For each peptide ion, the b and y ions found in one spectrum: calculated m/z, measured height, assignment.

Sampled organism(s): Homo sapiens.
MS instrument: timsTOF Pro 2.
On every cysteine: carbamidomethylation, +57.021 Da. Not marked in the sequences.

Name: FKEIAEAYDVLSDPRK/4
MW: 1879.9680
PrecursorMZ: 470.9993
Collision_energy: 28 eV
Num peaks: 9
276.171 71 b(2)
400.267 100 y(3)
518.297 80 b(4)
589.334 74 b(5)
682.346 90 y(12)^2
715.410 61 y(6)
789.414 41 b(7)
814.478 47 y(7)
929.505 28 y(8)

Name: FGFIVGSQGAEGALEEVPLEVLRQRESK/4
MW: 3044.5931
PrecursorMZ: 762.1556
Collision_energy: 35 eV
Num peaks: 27
324.177 27 y(5)^2
352.166 51 b(3)
465.250 36 b(4)
519.289 29 y(4)
564.318 54 b(5)
621.340 14 b(6)
629.367 26 y(10)^2
677.894 100 y(11)^2
708.372 38 b(7)
727.428 37 y(12)^2
791.949 78 y(13)^2
836.430 28 b(8)
856.471 84 y(14)^2
893.452 22 b(9)
913.013 92 y(15)^2
948.531 49 y(16)^2
964.489 34 b(10)
977.042 23 y(17)^2
1041.563 29 y(18)^2
1077.082 31 y(19)^2
1093.531 7 b(11)
1105.592 24 y(20)^2
1150.553 13 b(12)
1221.590 30 b(13)
1241.648 21 y(23)^2
1334.674 8 b(14)
1592.759 4 b(16)

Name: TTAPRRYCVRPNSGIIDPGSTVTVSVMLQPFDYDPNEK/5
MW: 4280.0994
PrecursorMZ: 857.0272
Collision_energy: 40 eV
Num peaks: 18
276.155 45 y(2)
487.251 98 y(4)
514.222 75 y(8)^2
553.282 63 b(9)^2
562.748 94 y(9)^2
602.278 72 y(5)
683.320 42 y(11)^2
748.840 21 y(12)^2
765.341 65 y(6)
880.368 55 y(7)
979.505 65 b(17)^2
1027.437 100 y(8)
1100.058 91 b(20)^2
1114.033 72 y(20)^2
1124.490 34 y(9)
1252.548 44 y(10)
1365.632 71 y(11)
1595.741 49 y(13)

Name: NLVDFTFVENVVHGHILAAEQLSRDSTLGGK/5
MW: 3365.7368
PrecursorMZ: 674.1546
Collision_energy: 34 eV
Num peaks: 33
261.156 54 y(3)
327.203 64 b(3)
374.240 43 y(4)
442.230 44 b(4)
475.287 58 y(5)
562.320 100 y(6)
581.315 80 y(11)^2
589.298 45 b(5)
645.836 52 y(12)^2
681.355 41 y(13)^2
690.346 44 b(6)
716.873 71 y(14)^2
773.415 72 y(15)^2
829.957 57 y(16)^2
833.448 55 y(8)
837.414 98 b(7)
898.487 85 y(17)^2
920.480 14 y(9)
926.997 71 y(18)^2
995.527 43 y(19)^2
1003.528 30 b(18)^2
1033.564 28 y(10)
1045.061 82 y(20)^2
1094.595 24 y(21)^2
1151.617 38 y(22)^2
1161.622 34 y(11)
1216.138 71 y(23)^2
1267.656 13 b(23)^2
1290.665 31 y(12)
1339.206 34 y(25)^2
1432.739 14 y(14)
1545.823 49 y(15)
1658.907 16 y(16)

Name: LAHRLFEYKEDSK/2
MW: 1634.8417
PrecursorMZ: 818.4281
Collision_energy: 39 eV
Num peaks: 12
478.214 71 y(4)
478.288 18 b(4)
591.373 59 b(5)
606.309 73 y(5)
738.441 87 b(6)
769.373 100 y(6)
867.484 52 b(7)
898.415 52 y(7)
1030.547 46 b(8)
1045.484 52 y(8)
1287.684 49 b(10)
1402.711 56 b(11)

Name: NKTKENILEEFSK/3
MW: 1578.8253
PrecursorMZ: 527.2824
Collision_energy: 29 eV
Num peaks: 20
376.695 68 y(6)^2
381.213 45 y(3)
414.732 78 b(7)^2
472.288 29 b(4)
510.256 44 y(4)
600.317 46 b(10)^2
601.330 31 b(5)
639.298 97 y(5)
669.351 79 y(11)^2
715.373 100 b(6)
717.367 37 b(12)^2
733.398 65 y(12)^2
752.383 55 y(6)
828.457 48 b(7)
865.467 46 y(7)
941.541 22 b(8)
979.509 72 y(8)
1108.552 52 y(9)
1199.627 54 b(10)
1236.647 18 y(10)

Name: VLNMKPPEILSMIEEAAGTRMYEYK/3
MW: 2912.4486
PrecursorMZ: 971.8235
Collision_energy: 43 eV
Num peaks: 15
458.243 90 b(4)
568.331 64 b(10)^2
586.338 50 b(5)
611.847 86 b(11)^2
683.391 64 b(6)
898.470 95 b(16)^2
909.486 98 b(8)
1047.493 54 y(8)
1118.530 90 y(9)
1164.566 71 y(20)^2
1228.614 57 y(21)^2
1238.126 100 b(22)^2
1294.134 74 y(22)^2
1302.647 99 b(23)^2
1318.610 42 y(11)

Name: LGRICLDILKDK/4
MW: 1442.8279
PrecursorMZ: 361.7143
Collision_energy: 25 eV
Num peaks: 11
262.140 60 y(2)
327.214 50 b(3)
357.210 69 b(6)^2
390.235 96 y(3)
440.298 56 b(4)
503.319 52 y(4)
600.329 88 b(5)
616.403 33 y(5)
731.430 73 y(6)
828.440 100 b(7)
941.524 58 b(8)

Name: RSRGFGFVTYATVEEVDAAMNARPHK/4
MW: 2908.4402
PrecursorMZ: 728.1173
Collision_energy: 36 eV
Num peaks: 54
284.172 16 y(2)
302.669 10 b(5)^2
304.685 9 y(5)^2
331.180 15 b(6)^2
361.706 36 y(6)^2
381.224 41 y(3)
400.242 7 b(3)
404.714 11 b(7)^2
427.227 17 y(7)^2
454.248 10 b(8)^2
457.263 4 b(4)
462.745 20 y(8)^2
498.264 31 y(9)^2
504.772 14 b(9)^2
537.326 17 y(4)
555.777 16 y(10)^2
586.304 32 b(10)^2
605.311 48 y(11)^2
608.363 31 y(5)
621.823 67 b(11)^2
661.353 7 b(6)
669.833 17 y(12)^2
672.346 68 b(12)^2
721.881 75 b(13)^2
722.406 41 y(6)
734.354 21 y(13)^2
783.888 10 y(14)^2
786.402 100 b(14)^2
808.421 4 b(7)
834.412 12 y(15)^2
850.923 83 b(15)^2
853.446 60 y(7)
869.931 9 y(16)^2
900.457 24 b(16)^2
907.490 10 b(8)
924.483 69 y(8)
951.462 10 y(17)^2
957.971 47 b(17)^2
993.489 19 b(18)^2
995.520 43 y(9)
1001.986 12 y(18)^2
1008.537 6 b(9)
1029.008 19 b(19)^2
1051.520 4 y(19)^2
1094.528 17 b(20)^2
1110.547 50 y(10)
1151.550 12 b(21)^2
1153.565 5 y(21)^2
1171.601 5 b(10)
1187.068 9 b(22)^2
1209.616 22 y(11)
1242.638 4 b(11)
1338.658 6 y(12)
1467.701 10 y(13)